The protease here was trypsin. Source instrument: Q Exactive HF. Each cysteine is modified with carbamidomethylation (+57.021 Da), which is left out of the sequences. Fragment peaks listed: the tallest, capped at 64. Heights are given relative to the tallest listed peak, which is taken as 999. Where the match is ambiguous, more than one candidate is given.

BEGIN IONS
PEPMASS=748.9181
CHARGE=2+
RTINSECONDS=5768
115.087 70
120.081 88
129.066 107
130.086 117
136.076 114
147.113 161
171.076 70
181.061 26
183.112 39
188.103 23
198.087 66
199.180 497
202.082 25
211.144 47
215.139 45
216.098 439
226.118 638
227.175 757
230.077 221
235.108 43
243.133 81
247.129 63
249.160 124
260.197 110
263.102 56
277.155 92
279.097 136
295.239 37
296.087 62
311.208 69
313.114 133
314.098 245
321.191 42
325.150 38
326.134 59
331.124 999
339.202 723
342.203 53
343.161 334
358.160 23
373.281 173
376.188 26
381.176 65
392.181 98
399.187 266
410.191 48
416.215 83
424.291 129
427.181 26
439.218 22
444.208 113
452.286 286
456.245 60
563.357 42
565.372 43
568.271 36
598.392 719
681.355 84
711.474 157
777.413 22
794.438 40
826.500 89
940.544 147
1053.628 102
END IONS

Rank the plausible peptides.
{"TNDLLNDLPQLIK": "99%"}

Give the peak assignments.
130.09: y1-NH3+
147.11: y1+
188.10: a2+
198.09: b2-H2O+
216.10: b2+
260.20: y2+
313.11: b3-H2O+
314.10: b3-NH3+
331.12: b3+
339.20: internal-LPQ
342.20: internal-DLL
343.16: internal-NDL
373.28: y3+
416.22: a4+
427.18: b4-NH3+
444.21: b4+
452.29: internal-LPQL
456.25: internal-NDLL
598.39: y5+
711.47: y6+
826.50: y7+
940.54: y8+
1053.63: y9+

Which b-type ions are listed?
b2, b3 and b4.

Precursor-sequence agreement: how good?
The error is -2.0 ppm, given a calculated m/z of 748.9196.

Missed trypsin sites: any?
None present.

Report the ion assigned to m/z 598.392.
The ion at m/z 598.392 is y5+, corresponding to the last 5 residues (PQLIK), charge 1+.